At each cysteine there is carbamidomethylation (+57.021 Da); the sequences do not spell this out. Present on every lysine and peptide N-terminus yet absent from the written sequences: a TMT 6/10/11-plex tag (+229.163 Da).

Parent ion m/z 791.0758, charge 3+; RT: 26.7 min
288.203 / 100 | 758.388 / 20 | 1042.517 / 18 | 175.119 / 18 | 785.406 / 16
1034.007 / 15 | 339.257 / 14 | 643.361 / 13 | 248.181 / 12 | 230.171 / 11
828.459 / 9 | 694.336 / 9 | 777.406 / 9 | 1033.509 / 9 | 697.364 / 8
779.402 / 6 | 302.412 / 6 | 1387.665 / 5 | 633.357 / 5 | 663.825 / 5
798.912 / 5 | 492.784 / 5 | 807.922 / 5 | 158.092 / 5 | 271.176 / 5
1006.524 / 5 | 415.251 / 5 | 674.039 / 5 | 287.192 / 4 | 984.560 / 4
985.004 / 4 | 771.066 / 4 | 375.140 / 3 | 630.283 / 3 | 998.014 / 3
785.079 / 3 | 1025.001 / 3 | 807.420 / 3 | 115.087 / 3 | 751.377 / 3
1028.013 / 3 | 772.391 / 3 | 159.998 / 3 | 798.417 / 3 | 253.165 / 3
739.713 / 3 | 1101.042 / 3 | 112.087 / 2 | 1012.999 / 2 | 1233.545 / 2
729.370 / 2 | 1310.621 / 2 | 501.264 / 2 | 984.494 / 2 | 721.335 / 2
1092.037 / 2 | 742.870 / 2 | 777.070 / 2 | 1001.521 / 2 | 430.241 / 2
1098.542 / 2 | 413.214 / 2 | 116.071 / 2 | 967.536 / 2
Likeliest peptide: GQLDDSRPSSDRPVTGADLR
Estimated confidence: confident
Modified residues: only the fixed ones
Error: -1.5 ppm
Matched intensity: 69%
Backbone bonds with an ion: 10 of 19
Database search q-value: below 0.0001
Measured neutral mass: 2370.206 Da
Residues whose order the peaks leave open: L3-D4, S6-R7, P8-D11, P13-A17
Explained peaks: 288.203 (y2); 758.388 (b5); 1042.517 (b18^2+); 175.119 (y1); 785.406 (parent-NH3^3+); 1034.007 (b18-NH3^2+); 643.361 (b4); 230.171 (tag ion); 828.459 (y8); 694.336 (b11^2+); 1033.509 (b18-H2O^2+); 1387.665 (b11); 798.912 (y15-NH3^2+); 492.784 (y9^2+); 807.922 (y15^2+ isotope); 158.092 (y1-NH3); 271.176 (y2-NH3); 415.251 (b2); 287.192 (b1); 984.560 (y9); 985.004 (b17^2+); 785.079 (parent-H2O^3+); 807.420 (y15^2+); 772.391 (b12^2+); 798.417 (y15-H2O^2+); 112.087 (R-NH3 immonium); 501.264 (b7^2+); 984.494 (b7-NH3); 1001.521 (b7); 967.536 (y9-NH3)

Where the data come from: Sample from Synechococcus elongatus PCC 7942 = FACHB-805. The study installs and optimizes an orthogonal degron system for inducible, controlled protein degradation in the cyanobacterium Synechococcus elongatus PCC 7942. Proteome-wide effects were assessed by TMT-labelled quantitative proteomics comparing uninduced cultures with cultures induced for 2 h and 4 h, three replicates each, all multiplexed in one run. Recorded for this sample: strain: PCC 7942; method: TMT labelling, nanoLC-MS/MS Q Exactive HF-X, HCD DDA; mixed conditions: uninduced, 2 h induced, 4 h induced degron system (3 replicates each). Cleavage enzyme: trypsin.